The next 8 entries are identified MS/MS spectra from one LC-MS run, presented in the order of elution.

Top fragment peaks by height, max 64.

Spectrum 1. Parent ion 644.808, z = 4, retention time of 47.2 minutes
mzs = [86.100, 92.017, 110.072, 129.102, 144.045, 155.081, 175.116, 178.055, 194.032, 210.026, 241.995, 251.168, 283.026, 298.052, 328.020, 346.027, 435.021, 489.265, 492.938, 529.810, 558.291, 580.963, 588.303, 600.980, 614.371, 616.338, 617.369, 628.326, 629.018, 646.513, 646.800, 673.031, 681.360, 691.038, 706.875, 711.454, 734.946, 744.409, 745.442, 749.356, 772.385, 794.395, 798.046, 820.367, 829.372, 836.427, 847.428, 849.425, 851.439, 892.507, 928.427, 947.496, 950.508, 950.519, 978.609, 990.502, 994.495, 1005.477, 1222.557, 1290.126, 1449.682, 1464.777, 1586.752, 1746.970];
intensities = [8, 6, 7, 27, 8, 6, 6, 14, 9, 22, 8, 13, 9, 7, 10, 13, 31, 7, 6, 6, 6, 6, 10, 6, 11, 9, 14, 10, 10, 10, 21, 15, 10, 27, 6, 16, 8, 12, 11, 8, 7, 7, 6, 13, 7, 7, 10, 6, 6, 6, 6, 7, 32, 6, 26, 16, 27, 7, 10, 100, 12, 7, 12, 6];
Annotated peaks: imm(H) at 110.072 | y1 at 175.116 | y5 at 617.369 | b7 at 772.385 | y7 at 847.428 | b9 at 990.502 | y9 at 1005.477 | y11 at 1222.557 | y14 at 1449.682 | y15 at 1586.752
ID: GKLQC[Carbamidomethyl]ANFAHGVAGC[Carbamidomethyl]GTDDKNSLR
Probability: 90%
PTMs: carbamidomethylation on C5 and carbamidomethylation on C15; Matched intensity: 13%; Bonds covered: 8 of 23

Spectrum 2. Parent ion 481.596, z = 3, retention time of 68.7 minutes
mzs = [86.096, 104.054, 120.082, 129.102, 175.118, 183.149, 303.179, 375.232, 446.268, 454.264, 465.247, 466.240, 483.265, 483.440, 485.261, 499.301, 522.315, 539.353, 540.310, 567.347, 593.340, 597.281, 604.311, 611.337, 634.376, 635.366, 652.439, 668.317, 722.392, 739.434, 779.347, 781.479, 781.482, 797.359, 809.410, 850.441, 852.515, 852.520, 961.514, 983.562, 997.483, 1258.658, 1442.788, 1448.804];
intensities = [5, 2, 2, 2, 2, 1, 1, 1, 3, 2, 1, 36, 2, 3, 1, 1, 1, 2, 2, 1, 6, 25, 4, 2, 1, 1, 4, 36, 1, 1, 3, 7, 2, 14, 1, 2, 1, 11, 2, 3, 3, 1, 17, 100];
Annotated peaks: imm(L/I) at 86.096 | imm(F) at 120.082 | y1 at 175.118 | y3 at 375.232 | y4 at 446.268 | y5 at 593.340 | b6 at 634.376 | y6 at 722.392 | y7 at 809.410 | b8 at 850.441 | y11 at 1258.658
ID: ALAHLQSEFASLR
Probability: 90%
PTMs: none; Matched intensity: 8%; Bonds covered: 7 of 12

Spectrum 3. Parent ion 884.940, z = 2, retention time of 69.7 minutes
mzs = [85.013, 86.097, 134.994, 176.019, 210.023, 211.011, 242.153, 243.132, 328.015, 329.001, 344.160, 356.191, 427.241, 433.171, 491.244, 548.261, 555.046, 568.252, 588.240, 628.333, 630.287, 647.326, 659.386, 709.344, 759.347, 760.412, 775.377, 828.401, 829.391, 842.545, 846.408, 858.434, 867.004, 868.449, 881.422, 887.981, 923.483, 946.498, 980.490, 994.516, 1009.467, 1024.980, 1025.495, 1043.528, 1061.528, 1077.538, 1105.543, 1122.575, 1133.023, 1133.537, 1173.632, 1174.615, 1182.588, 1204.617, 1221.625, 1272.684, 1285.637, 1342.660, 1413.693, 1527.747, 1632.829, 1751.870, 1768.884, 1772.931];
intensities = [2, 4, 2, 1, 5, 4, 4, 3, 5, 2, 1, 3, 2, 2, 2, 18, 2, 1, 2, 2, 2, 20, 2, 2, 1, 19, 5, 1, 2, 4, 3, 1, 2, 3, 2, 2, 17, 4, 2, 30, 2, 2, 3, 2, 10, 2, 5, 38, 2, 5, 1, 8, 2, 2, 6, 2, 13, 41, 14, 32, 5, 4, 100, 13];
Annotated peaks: imm(L/I) at 86.097 | b2 at 242.153 | b3 at 356.191 | y4 at 491.244 | y5 at 548.261 | b6-NH3 at 630.287 | b6 at 647.326 | y7 at 760.412 | b7 at 775.377 | y15²⁺ at 828.401 | b8-NH3 at 829.391 | b8 at 846.408 | y8 at 923.483 | y9 at 994.516 | b9 at 1009.467 | b10-NH3 at 1105.543 | b10 at 1122.575 | b11-NH3 at 1204.617 | b11 at 1221.625 | y11 at 1285.637 | y12 at 1342.660 | y13 at 1413.693 | y14 at 1527.747 | prec at 1768.884
ID: LQNAGYQAYLVGGC[Carbamidomethyl]VR
Probability: 99%
PTMs: carbamidomethylation on C14; Matched intensity: 76%; Bonds covered: 12 of 15

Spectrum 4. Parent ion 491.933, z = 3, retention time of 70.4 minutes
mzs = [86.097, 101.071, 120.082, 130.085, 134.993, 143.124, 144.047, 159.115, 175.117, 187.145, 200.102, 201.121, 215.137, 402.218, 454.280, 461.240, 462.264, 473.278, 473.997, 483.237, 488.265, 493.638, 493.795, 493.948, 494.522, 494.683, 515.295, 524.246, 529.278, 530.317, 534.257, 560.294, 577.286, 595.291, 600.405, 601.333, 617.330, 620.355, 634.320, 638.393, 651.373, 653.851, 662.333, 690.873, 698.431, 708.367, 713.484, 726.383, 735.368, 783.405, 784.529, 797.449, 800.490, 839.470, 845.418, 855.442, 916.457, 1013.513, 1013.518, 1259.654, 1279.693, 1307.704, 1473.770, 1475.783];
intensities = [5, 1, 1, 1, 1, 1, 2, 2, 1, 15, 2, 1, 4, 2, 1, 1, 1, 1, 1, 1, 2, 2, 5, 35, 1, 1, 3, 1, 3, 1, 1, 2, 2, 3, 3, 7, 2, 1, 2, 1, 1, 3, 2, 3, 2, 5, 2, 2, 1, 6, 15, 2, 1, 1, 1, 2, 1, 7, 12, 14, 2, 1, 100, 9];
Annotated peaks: imm(L/I) at 86.097 | imm(F) at 120.082 | y1 at 175.117 | a2 at 187.145 | b2 at 215.137 | y4 at 524.246 | y5 at 595.291 | y6 at 708.367 | y7 at 845.418 | y8 at 916.457 | y9 at 1013.518 | y11 at 1259.654
ID: TLFVPAHLAYGER
Probability: 99%
PTMs: none; Matched intensity: 20%; Bonds covered: 8 of 12

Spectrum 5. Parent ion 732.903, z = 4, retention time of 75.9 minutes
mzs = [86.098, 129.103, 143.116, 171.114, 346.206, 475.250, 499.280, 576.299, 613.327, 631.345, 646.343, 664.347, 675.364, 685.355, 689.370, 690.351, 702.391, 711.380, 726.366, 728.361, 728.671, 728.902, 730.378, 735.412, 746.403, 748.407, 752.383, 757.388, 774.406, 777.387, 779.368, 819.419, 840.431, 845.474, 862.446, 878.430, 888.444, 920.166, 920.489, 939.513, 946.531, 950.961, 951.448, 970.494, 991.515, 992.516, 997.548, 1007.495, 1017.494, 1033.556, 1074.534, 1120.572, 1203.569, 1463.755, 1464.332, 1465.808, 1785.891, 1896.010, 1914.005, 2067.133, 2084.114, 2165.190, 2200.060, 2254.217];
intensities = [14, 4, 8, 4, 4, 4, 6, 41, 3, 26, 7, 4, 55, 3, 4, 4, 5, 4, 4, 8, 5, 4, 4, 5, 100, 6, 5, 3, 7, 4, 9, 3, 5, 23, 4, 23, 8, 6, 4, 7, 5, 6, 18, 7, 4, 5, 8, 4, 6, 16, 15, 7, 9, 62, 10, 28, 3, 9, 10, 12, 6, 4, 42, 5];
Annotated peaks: imm(L/I) at 86.098 | y1-H2O at 129.103 | a2 at 143.116 | b2 at 171.114 | y3 at 346.206 | y4 at 475.250 | y5 at 576.299 | b12²⁺ at 613.327 | y6 at 675.364 | y7 at 746.403 | y8 at 845.474 | y27³⁺ at 920.166 | b19-H2O²⁺ at 939.513 | y9 at 946.531 | y10 at 1033.556 | y11 at 1120.572 | b19 at 1896.010 | b21-NH3 at 2067.133 | b21 at 2084.114 | b22-H2O at 2165.190 | b23 at 2254.217
ID: GIPGTDIKVETNKGVVSLSSTVAVTEAQK
Probability: 90%
PTMs: none; Matched intensity: 45%; Bonds covered: 11 of 28

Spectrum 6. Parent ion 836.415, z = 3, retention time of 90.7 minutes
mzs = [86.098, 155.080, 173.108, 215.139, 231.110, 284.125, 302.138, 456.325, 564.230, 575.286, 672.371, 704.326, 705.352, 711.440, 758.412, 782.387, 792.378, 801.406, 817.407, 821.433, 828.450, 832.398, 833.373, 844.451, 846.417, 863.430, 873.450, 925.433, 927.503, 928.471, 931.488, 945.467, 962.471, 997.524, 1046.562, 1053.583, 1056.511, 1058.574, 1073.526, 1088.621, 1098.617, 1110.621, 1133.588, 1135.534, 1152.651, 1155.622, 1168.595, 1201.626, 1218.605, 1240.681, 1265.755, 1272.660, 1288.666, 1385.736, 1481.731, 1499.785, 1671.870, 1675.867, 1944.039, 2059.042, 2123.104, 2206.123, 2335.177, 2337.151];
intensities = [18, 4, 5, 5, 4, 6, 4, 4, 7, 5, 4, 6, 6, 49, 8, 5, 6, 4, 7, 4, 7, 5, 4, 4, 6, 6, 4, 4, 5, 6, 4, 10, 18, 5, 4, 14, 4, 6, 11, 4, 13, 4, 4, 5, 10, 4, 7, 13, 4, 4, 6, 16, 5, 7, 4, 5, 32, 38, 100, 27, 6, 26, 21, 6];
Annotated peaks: imm(L/I) at 86.098 | b2-H2O at 155.080 | b3-H2O at 284.125 | b3 at 302.138 | b5 at 564.230 | y5 at 575.286 | int PFSLNL at 672.371 | y6 at 704.326 | y7 at 817.407 | y8 at 945.467 | y9-NH3 at 1056.511 | y9 at 1073.526 | y10 at 1201.626 | y21²⁺ at 1218.605 | y11 at 1272.660 | y12 at 1385.736 | y13 at 1499.785 | y17 at 1944.039 | y18 at 2059.042 | y19 at 2206.123 | y20 at 2335.177
ID: ATEFDPFSLNLAKQQLEEEAAR
Probability: 99%
PTMs: none; Matched intensity: 46%; Bonds covered: 14 of 21

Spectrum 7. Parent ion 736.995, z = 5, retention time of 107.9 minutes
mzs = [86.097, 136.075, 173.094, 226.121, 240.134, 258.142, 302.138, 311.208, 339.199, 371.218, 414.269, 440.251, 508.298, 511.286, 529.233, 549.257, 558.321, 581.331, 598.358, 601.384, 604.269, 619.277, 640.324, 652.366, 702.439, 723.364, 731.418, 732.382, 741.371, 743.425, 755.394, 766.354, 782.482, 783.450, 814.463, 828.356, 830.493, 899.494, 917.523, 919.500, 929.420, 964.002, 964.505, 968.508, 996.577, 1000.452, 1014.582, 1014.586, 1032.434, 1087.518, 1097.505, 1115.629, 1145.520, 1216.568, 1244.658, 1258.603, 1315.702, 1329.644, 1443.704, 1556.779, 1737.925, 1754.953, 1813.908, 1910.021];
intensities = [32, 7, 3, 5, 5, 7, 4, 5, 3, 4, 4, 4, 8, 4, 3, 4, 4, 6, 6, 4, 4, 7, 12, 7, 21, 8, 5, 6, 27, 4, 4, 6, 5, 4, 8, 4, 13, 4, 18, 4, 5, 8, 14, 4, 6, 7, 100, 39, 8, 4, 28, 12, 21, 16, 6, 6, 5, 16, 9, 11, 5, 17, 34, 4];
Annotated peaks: imm(L/I) at 86.097 | imm(Y) at 136.075 | int TA at 173.094 | b3-H2O at 240.134 | b3 at 258.142 | int PAGIT at 440.251 | int PAGITA at 511.286 | y10²⁺ at 558.321 | b6-NH3 at 581.331 | b6 at 598.358 | y5 at 601.384 | b7-NH3 at 652.366 | y6 at 702.439 | b8 at 782.482 | y7 at 830.493 | y8 at 917.523 | b18²⁺ at 964.002 | b18²⁺+i at 964.505 | y9-H2O at 996.577 | y9 at 1014.582 | y10 at 1115.629 | y11 at 1244.658 | y12 at 1315.702 | y17-NH3 at 1737.925 | y17 at 1754.953 | b17 at 1813.908
ID: GTVLNLALGFSHPVDYELPAGITAETPSQTDILIK
Probability: 90%
PTMs: none; Matched intensity: 52%; Bonds covered: 13 of 34

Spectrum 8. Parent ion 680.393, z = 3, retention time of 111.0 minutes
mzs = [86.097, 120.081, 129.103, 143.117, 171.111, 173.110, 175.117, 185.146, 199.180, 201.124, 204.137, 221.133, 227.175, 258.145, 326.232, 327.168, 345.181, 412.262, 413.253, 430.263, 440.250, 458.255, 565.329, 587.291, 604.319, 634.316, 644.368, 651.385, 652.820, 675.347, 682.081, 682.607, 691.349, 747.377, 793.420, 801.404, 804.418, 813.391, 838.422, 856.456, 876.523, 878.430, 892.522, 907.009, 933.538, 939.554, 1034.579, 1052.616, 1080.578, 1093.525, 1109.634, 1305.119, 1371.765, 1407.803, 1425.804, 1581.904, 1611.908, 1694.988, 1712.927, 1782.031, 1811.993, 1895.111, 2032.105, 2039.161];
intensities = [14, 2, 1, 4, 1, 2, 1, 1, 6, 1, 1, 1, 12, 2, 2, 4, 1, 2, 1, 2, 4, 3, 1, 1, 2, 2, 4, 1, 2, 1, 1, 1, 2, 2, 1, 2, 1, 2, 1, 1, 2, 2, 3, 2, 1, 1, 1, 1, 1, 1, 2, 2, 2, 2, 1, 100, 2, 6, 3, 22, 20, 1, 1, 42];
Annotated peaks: imm(L/I) at 86.097 | imm(F) at 120.081 | int GL-CO at 143.117 | int GL at 171.111 | y1 at 175.117 | int LL-CO at 199.180 | int LS at 201.124 | int LL at 227.175 | b3 at 258.145 | b4-H2O at 327.168 | b4 at 345.181 | a5 at 430.263 | b5-H2O at 440.250 | b5 at 458.255 | y5 at 644.368 | y7 at 856.456 | y16-NH3²⁺ at 939.554 | y11 at 1371.765 | y13 at 1581.904 | y14 at 1694.988 | y15 at 1782.031 | y16 at 1895.111 | prec at 2039.161
ID: SGLSLPLLVRFPDILQDR
Probability: 90%
PTMs: none; Matched intensity: 74%; Bonds covered: 8 of 17

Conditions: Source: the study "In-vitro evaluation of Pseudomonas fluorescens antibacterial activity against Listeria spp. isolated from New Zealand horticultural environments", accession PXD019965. The origin of the sample is Pseudomonas fluorescens. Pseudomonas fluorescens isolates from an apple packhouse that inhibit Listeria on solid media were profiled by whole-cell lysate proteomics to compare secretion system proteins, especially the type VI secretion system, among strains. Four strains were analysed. For digestion, trypsin was used. Instrument for these spectra: TripleTOF 6600.